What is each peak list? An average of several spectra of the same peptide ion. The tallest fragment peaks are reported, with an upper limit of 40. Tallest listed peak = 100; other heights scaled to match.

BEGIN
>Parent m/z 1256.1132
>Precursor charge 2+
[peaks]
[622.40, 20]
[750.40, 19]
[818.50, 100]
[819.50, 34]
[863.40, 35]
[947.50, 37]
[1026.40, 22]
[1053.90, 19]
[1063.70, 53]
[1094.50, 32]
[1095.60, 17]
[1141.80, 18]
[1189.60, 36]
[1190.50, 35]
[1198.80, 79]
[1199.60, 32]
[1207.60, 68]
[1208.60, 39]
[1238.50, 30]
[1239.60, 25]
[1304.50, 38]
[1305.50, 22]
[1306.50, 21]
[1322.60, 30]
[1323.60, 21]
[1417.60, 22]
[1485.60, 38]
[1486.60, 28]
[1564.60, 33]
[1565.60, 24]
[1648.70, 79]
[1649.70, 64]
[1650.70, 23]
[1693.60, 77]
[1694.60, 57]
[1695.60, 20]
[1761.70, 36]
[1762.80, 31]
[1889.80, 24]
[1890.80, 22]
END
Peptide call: DNSAPHQIYYDLFEPVLSQFK
Estimated confidence: 99%
Close rivals: none found
Modifications: none; Formula: C117H167N27O35; Share of listed intensity explained: 78%; Backbone bonds with an ion: 11 of 20; Protein: Protein FAM151A (Fam151a, Q642A7); Order taken from the database: S3-Q7, P15-V16, L17-K21
What each peak is:
y7	818.50
y13	1648.70
y20++	1198.80
b14	1693.60
y10	1207.60
y13 isotope	1649.70
b14 isotope	1694.60
y10 isotope	1208.60
b11	1304.50
y12	1485.60
y8	947.50
y14	1761.70
b8	863.40
y7 isotope	819.50
b13	1564.60
y9	1094.50
y14 isotope	1762.80
y11	1322.60
y12 isotope	1486.60
b16 or y15	1889.80
b13 isotope	1565.60
b12	1417.60
b11 isotope	1305.50
b9	1026.40
y11 isotope	1323.60
y5	622.40
b7	750.40
y19++	1141.80
y9 isotope	1095.60

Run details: Sample from Rattus norvegicus. Fragmentation | CID. Expect fragment mass errors of up to 0.5 m/z.